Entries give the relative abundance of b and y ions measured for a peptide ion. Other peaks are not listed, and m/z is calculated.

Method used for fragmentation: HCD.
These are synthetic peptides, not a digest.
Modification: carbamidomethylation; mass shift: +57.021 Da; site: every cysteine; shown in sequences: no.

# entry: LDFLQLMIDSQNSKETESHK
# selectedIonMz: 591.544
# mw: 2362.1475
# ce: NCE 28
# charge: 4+
147.113 Th, 3 y1
229.118 Th, 11 b2
284.172 Th, 2 y2
371.204 Th, 4 y3
376.187 Th, 15 b3
463.880 Th, 1 y12^3+
489.271 Th, 9 b4
501.574 Th, 6 y13^3+
530.257 Th, 3 y9^2+
545.254 Th, 3 y14^3+
594.286 Th, 3 y10^2+
601.294 Th, 5 y5
617.329 Th, 23 b5
637.802 Th, 32 y11^2+
663.330 Th, 1 y17^3+
695.316 Th, 83 y12^2+
730.413 Th, 29 b6
751.858 Th, 100 y13^2+
817.378 Th, 39 y14^2+
858.432 Th, 1 y7
861.454 Th, 9 b7
873.920 Th, 17 y15^2+
937.949 Th, 4 y16^2+
945.464 Th, 2 y8
1059.506 Th, 2 y9

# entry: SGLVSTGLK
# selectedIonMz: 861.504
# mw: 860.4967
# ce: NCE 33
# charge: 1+
147.113 Th, 17 y1
258.145 Th, 83 b3
260.197 Th, 11 y2
317.218 Th, 47 y3
357.213 Th, 27 b4
418.266 Th, 58 y4
444.245 Th, 8 b5
505.298 Th, 100 y5
602.314 Th, 18 b7
604.366 Th, 31 y6
715.398 Th, 9 b8
717.451 Th, 6 y7
774.472 Th, 4 y8

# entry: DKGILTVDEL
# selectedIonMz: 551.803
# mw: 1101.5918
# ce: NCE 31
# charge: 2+
132.102 Th, 100 y1
244.129 Th, 18 b2
261.145 Th, 21 y2
301.151 Th, 10 b3
314.687 Th, 2 b6^2+
376.171 Th, 35 y3
414.235 Th, 64 b4
421.735 Th, 4 b8^2+
475.240 Th, 11 y4
486.256 Th, 2 b9^2+
527.319 Th, 66 b5
576.288 Th, 12 y5
628.366 Th, 43 b6
689.372 Th, 11 y6
727.435 Th, 42 b7
842.462 Th, 81 b8
971.504 Th, 51 b9

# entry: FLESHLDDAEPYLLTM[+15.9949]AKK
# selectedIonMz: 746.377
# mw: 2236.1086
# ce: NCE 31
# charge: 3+
147.113 Th, 12 y1
261.160 Th, 22 b2
275.208 Th, 5 y2
346.245 Th, 8 y3
354.210 Th, 3 y6^2+
390.202 Th, 2 b3
410.752 Th, 6 y7^2+
479.219 Th, 14 b8^2+
492.283 Th, 3 y8^2+
493.280 Th, 11 y4
514.738 Th, 9 b9^2+
540.810 Th, 90 y9^2+
579.259 Th, 9 b10^2+
594.328 Th, 44 y5
614.293 Th, 15 b5
627.786 Th, 20 b11^2+
707.412 Th, 67 y6
709.317 Th, 2 b12^2+
727.377 Th, 16 b6
765.859 Th, 2 b13^2+
812.419 Th, 10 y14^2+
820.496 Th, 65 y7
842.404 Th, 11 b7
880.948 Th, 7 y15^2+
924.464 Th, 6 y16^2+
957.431 Th, 34 b8
983.559 Th, 30 y8
988.985 Th, 5 y17^2+
1028.468 Th, 57 b9
1080.612 Th, 54 y9
1157.511 Th, 100 b10
1417.627 Th, 7 b12

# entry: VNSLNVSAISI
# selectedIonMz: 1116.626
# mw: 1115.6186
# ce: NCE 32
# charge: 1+
214.119 Th, 84 b2
301.151 Th, 44 b3
414.235 Th, 33 b4
528.278 Th, 100 b5
627.346 Th, 40 b6
785.415 Th, 27 b8

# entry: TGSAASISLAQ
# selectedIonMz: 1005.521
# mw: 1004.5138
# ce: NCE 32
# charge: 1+
147.076 Th, 42 y1
159.076 Th, 17 b2
218.114 Th, 69 y2
246.108 Th, 23 b3
317.146 Th, 37 b4
331.198 Th, 13 y3
388.183 Th, 100 b5
418.230 Th, 25 y4
475.215 Th, 69 b6
531.314 Th, 15 y5
588.299 Th, 44 b7
618.346 Th, 10 y6
675.331 Th, 38 b8
788.415 Th, 15 b9
859.452 Th, 15 b10

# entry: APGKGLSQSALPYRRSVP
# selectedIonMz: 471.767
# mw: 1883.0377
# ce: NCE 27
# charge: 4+
116.071 Th, 3 y1
169.097 Th, 5 b2
437.748 Th, 8 y7^2+
494.290 Th, 6 y8^2+
524.319 Th, 2 b6
529.809 Th, 15 y9^2+
553.649 Th, 8 y15^3+
554.311 Th, 2 b12^2+
572.657 Th, 57 y16^3+
573.325 Th, 88 y10^2+
605.008 Th, 100 y17^3+
611.351 Th, 3 b7
637.354 Th, 17 y11^2+
680.870 Th, 11 y12^2+
737.412 Th, 3 y13^2+
765.923 Th, 22 y14^2+
858.481 Th, 3 y16^2+

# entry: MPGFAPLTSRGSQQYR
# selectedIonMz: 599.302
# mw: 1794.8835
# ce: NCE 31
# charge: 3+
175.119 Th, 5 y1
229.101 Th, 6 b2
286.122 Th, 5 b3
433.190 Th, 2 b4
504.228 Th, 2 b5
541.771 Th, 3 y9^2+
594.299 Th, 1 y4
598.313 Th, 3 y10^2+
646.839 Th, 76 y11^2+
682.357 Th, 44 y12^2+
738.353 Th, 2 y6
755.892 Th, 26 y13^2+
784.402 Th, 100 y14^2+
832.929 Th, 67 y15^2+

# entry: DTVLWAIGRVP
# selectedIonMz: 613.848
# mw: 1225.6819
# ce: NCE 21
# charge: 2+
116.071 Th, 49 y1
215.139 Th, 12 y2
316.150 Th, 23 b3
428.262 Th, 29 y4
429.234 Th, 41 b4
506.782 Th, 100 b9^2+
541.346 Th, 28 y5
556.317 Th, 19 b10^2+
612.383 Th, 68 y6
615.314 Th, 21 b5
686.351 Th, 14 b6
798.462 Th, 70 y7
799.435 Th, 34 b7
911.546 Th, 14 y8
1012.557 Th, 18 b9
1111.626 Th, 53 b10